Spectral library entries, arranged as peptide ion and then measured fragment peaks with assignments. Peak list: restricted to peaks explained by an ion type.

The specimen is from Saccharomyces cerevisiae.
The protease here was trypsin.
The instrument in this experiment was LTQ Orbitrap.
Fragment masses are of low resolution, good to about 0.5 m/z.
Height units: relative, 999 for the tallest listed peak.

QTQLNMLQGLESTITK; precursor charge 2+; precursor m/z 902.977
BEGIN PEAKS
[1334.8,229] [y12]
[1256.5,141] [b11]
[1239.6,124] [b11-NH3]
[1220.6,244] [y11]
[1127.7,81] [b10]
[1110.5,85] [b10-NH3]
[1089.7,361] [y10]
[976.6,425] [y9]
[957.5,175] [b8]
[939.5,89] [b8-H2O]
[894.0,999] [parent-H2O++]
[848.3,589] [y8]
[812.5,197] [b7-NH3]
[811.6,144] [b7-H2O]
[791.5,109] [y7]
[699.3,413] [b6-NH3]
[678.4,277] [y6]
[585.4,155] [b5]
[568.3,101] [b5-NH3]
[549.4,292] [y5]
END PEAKS
How sure: confident

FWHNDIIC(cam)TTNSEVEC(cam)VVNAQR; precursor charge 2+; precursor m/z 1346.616
BEGIN PEAKS
[1993.0,187] [y17]
[1881.1,236] [y16 isotope]
[1880.0,483] [y16]
[1847.9,74] [b15 isotope]
[1846.8,208] [b15]
[1768.0,289] [y15 isotope]
[1766.9,661] [y15]
[1750.9,89] [y15-NH3 isotope]
[1749.9,172] [y15-NH3]
[1719.0,88] [b14 isotope]
[1717.8,186] [b14]
[1619.7,42] [b13 isotope]
[1618.8,117] [b13]
[1607.9,105] [y14 isotope]
[1606.8,245] [y14]
[1506.9,69] [y13 isotope]
[1505.8,235] [y13]
[1489.9,60] [b12]
[1405.8,56] [y12 isotope]
[1404.8,153] [y12]
[1402.7,88] [b11]
[1384.7,34] [b11-H2O]
[1290.8,189] [y11]
[1288.6,62] [b10]
[1204.6,37] [y10 isotope]
[1203.6,89] [y10]
[1180.4,999] [y20++]
[1086.7,113] [b8]
[1075.7,54] [y9 isotope]
[1074.7,208] [y9]
[976.7,68] [y8 isotope]
[975.6,318] [y8]
[927.6,80] [b7 isotope]
[926.4,310] [b7]
[909.5,63] [b7-NH3]
[908.5,32] [b7-H2O]
[847.5,46] [y7 isotope]
[846.5,233] [y7]
[813.5,211] [b6]
[796.5,34] [b6-NH3]
[700.4,113] [b5]
[686.4,62] [y6]
[587.4,128] [y5]
[488.4,114] [y4]
END PEAKS
How sure: confident

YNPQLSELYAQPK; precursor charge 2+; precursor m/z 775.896
BEGIN PEAKS
[1307.6,135] [b11]
[1273.7,168] [y11]
[1179.5,111] [b10]
[1162.6,22] [b10-NH3]
[1108.5,38] [b9]
[1048.6,53] [y9]
[945.4,67] [b8]
[935.5,134] [y8]
[848.5,39] [y7]
[719.5,32] [y6]
[637.5,999] [y11++]
[616.5,48] [b5]
[606.5,63] [y5]
[599.4,46] [b5-NH3]
[443.4,38] [y4]
[372.2,42] [y3]
[355.2,23] [y3-NH3]
[278.1,20] [b2]
[244.2,21] [y2]
END PEAKS
How sure: confident

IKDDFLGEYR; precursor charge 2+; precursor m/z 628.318
BEGIN PEAKS
[1081.6,46] [b9]
[1015.4,52] [y8 isotope]
[1014.5,999] [y8]
[919.5,49] [b8 isotope]
[918.5,202] [b8]
[899.4,224] [y7]
[784.5,311] [y6]
[733.5,33] [b6 isotope]
[732.5,255] [b6]
[571.9,443] [y9++]
[524.2,317] [y4]
[472.3,110] [b4]
[467.3,46] [y3]
[357.3,59] [b3]
[338.2,302] [y2]
[242.2,30] [b2]
END PEAKS
How sure: confident